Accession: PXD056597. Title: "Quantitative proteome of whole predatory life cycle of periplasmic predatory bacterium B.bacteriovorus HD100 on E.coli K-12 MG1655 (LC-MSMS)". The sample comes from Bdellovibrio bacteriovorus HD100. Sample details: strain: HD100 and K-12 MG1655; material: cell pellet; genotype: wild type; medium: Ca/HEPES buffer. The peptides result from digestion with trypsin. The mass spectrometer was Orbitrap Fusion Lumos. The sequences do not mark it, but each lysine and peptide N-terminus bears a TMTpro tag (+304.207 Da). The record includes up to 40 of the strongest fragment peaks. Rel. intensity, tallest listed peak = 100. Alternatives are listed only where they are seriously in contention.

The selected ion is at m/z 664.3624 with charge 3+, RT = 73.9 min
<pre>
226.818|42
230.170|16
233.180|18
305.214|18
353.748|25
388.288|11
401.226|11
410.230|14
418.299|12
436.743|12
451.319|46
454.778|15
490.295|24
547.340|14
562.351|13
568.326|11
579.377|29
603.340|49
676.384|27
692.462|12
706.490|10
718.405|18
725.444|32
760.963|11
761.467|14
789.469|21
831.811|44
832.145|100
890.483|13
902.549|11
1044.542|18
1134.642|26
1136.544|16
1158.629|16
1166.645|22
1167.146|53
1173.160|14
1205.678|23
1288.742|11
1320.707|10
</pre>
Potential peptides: {"GQIDTAMDYLQK": 0.99}
PTMs: only the fixed ones | Elemental formula: C75[13C]14H145N17[15N]4O27S | Precursor mass error: -1.9 ppm | Matched intensity: 19% | Cleavages seen: 6 of 11 | Protein: OmpR/PhoB-type domain-containing protein (Bd3743, Q6MH20) | Location: 97-108 | Protein's organism: Bdellovibrio bacteriovorus | Order taken from the database: G1-Q2, I3-D4, T5-A6, M7-Y9
Peaks accounted for:
mz,ion
451.319,y1
579.377,y2
490.295,b2
718.405,b4
305.214,whole tag
562.351,y2-17
890.483,b6
692.462,y3
Looks chimeric with: LEEILKDAPESDKVR, charge 4, m/z 664.39; its peaks: b2 547.340, b3 676.384, y3 706.490, b4 789.469, b5 902.549, y7 1134.642, y8 1205.678, y9 1320.707